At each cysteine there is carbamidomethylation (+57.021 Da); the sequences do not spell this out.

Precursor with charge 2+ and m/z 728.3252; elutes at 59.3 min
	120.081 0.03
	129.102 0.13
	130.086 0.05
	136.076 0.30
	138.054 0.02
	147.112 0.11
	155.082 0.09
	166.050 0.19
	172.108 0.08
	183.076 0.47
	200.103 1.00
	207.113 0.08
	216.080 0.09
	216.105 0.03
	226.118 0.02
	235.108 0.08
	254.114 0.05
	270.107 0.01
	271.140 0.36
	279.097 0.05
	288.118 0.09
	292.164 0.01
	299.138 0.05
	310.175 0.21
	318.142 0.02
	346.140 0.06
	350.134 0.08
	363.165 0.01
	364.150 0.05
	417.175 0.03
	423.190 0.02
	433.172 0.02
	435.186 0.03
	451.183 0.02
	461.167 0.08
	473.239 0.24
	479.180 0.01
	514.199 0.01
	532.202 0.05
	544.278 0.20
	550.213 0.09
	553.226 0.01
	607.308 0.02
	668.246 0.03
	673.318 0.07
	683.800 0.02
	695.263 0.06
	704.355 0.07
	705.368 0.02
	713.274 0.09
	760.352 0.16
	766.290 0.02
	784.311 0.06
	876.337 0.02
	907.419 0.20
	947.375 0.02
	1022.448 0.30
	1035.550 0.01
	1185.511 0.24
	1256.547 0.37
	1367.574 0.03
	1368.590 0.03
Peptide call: AQAYDFSEAYYK, probability 0.99
Elemental formula: C68H90N14O22
Theoretical neutral mass: 1454.6354 Da
Error: +0.3 ppm
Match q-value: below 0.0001
Protein match: Amino acid transporter, amino acid-binding protein (SMU_817, Q8DUS9)
Position in protein: 115-126
Taxon: Streptococcus mutans
Precursor neutral mass: 1454.636 Da
Stretches of unproven order: A1-Q2
Marked peaks: 120.081 (imm. F); 129.102 (y1-H2O); 130.086 (y1-NH3); 136.076 (imm. Y); 147.112 (y1); 172.108 (a2); 183.076 (b2-NH3); 200.103 (b2); 207.113 (int AY-CO); 235.108 (int AY); 254.114 (b3-NH3); 270.107 (int SEA-H2O); 271.140 (b3); 279.097 (int YD); 288.118 (int SEA); 292.164 (y2-H2O); 310.175 (y2); 346.140 (int FSE-H2O); 350.134 (int AYD); 363.165 (int QAY); 364.150 (int FSE); 417.175 (b4-NH3); 435.186 (int FSEA); 451.183 (int SEAY); 473.239 (y3); 479.180 (int DFSE); 532.202 (b5-NH3); 544.278 (y4); 673.318 (y5); 683.800 (y11-H2O²⁺); 760.352 (y6); 907.419 (y7); 1022.448 (y8); 1185.511 (y9); 1256.547 (y10); 1367.574 (y11-NH3)

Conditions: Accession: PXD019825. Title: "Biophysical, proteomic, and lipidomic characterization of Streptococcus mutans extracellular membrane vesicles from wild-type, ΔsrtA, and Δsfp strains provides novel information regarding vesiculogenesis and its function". Sample: Streptococcus mutans serotype C. Sample details: material: cytoplasmic membrane; medium: Terleckyj defined medium; genotype: sfp deletion. Enzymatic digestion was performed using trypsin. MS used: Q Exactive HF.